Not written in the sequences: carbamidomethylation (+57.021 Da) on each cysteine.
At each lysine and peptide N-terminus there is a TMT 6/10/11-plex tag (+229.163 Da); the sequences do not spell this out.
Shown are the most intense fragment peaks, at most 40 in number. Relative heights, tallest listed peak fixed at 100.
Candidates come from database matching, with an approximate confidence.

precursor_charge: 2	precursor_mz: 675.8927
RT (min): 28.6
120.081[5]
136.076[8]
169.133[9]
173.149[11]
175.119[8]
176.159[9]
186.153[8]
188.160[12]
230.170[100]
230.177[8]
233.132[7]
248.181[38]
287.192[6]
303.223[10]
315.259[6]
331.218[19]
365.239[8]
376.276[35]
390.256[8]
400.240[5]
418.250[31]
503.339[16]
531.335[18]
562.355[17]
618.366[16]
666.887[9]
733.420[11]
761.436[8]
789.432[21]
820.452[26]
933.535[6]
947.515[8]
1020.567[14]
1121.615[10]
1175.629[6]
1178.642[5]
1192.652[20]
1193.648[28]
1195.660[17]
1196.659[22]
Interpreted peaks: y1 376.276 | y2 562.355 | y4 733.420 | y5 820.452 | y6 933.535 | y7 1020.567 | b1 331.218 | b2 418.250 | b3 531.335 | b4 618.366 | b6 789.432 | b2-H2O 400.240 | a1 303.223 | a2 390.256 | a3 503.339 | a6 761.436 | precursor-H2O 2+ 666.887 | whole tag 230.170
Suggested sequence: TSISGNWK
Estimated confidence: high, 98%
Alternative assignments: n/a
PTMs: only the fixed ones
Chemical formula: C55[13C]8H101N13[15N]2O17
Precursor error: -0.0 ppm
Intensity explained: 59%
Cleavages seen: 6 of 7
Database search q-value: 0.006
Observed mass: 1349.771 Da
Residues whose order the peaks leave open: G5-N6

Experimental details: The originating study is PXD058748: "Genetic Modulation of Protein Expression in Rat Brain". The sample was obtained from Rattus norvegicus. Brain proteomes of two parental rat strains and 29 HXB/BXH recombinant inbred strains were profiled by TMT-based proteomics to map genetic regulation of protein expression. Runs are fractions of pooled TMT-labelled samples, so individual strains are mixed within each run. Sample details: material: whole brain. The peptides come from proteins digested with trypsin. Instrument and fragmentation method: Orbitrap Fusion, HCD.